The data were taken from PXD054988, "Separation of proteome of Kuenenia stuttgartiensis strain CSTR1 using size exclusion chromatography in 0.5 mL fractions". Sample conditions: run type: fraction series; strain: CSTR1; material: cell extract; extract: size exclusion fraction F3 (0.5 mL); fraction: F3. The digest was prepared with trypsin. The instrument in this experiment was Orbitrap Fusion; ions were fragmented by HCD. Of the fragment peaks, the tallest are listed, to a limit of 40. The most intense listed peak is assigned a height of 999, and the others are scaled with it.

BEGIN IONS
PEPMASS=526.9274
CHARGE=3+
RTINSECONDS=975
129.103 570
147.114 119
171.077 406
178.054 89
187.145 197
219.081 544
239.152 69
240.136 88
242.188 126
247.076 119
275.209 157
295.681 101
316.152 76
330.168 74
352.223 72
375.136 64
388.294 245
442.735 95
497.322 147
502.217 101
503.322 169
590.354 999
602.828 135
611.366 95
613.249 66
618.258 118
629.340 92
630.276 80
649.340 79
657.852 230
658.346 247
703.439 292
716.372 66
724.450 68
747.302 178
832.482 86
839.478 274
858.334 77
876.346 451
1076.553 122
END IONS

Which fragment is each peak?
147.114 → y1 +K
275.209 → y2 +K
388.294 → y3 +L
503.322 → y4 +D
590.354 → y5 +S
295.681 → y5++
703.439 → y6 +I
352.223 → y6++
832.482 → y7 +E
1076.553 → y9 +DE
602.828 → y10++ +K
247.076 → b2 +DM
375.136 → b3 +Q
618.258 → b5 +KD
747.302 → b6 +E
876.346 → b7 +E
129.103 → y1-H2O
657.852 → y11-H2O++
658.346 → y11-NH3++
858.334 → b7-H2O
219.081 → a2
242.188 → internal LK
316.152 → internal ISD
330.168 → internal EIS
502.217 → internal KDEE

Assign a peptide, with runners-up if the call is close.
DMQKDEEISDLKK - very strong, 99%

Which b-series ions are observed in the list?
b2, b3, b5, b6 and b7.

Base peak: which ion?
Peak m/z 590.354 -> y5: the last 5 residues (SDLKK), charge 1+.